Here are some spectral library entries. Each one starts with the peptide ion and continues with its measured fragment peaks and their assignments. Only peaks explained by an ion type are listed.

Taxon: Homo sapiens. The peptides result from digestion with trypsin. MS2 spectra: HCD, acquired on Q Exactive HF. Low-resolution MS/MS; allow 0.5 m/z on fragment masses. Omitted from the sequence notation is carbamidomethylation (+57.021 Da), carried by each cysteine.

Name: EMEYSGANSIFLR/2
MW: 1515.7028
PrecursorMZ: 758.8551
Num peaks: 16
136.1 46 immonium Y
175.1 52 y1
233.1 47 a2
243.1 27 b2-H2O
261.1 33 b2
288.2 14 y2
372.2 21 b3-H2O
435.2 23 y3
548.3 14 y4
635.4 14 y5
749.4 24 y6
820.5 12 y7
877.5 67 y8
964.5 100 y9
1127.5 54 y10
1256.6 28 y11
Chance of being right: 99%